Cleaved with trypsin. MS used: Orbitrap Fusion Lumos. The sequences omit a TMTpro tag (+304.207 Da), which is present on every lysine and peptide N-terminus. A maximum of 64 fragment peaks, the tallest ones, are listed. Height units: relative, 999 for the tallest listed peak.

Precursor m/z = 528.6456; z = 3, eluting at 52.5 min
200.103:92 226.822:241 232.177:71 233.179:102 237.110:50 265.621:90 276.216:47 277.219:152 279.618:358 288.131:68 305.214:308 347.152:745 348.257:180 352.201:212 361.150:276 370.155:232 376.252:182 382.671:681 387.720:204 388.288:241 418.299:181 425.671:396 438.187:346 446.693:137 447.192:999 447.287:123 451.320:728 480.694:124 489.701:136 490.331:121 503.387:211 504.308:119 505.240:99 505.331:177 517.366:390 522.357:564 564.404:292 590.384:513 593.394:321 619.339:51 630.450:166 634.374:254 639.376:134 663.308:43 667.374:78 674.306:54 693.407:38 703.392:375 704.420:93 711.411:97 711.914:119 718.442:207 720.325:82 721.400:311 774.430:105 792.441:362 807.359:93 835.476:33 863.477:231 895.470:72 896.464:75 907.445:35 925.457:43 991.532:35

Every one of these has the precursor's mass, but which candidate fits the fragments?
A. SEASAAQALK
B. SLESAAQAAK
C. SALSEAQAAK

B - SLESAAQAAK. The counts of b and y ions that match are 2 for A, 9 for B and 6 for C.

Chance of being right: 98%
Assigned peaks: 451.320 -> y1, 522.357 -> y2, 593.394 -> y3, 505.331 -> b2, 634.374 -> b3, 721.400 -> b4, 792.441 -> b5, 863.477 -> b6, 991.532 -> b7, 704.420 -> y4-NH3, 703.392 -> b4-H2O, 774.430 -> b5-H2O, 693.407 -> a4, 305.214 -> tag ion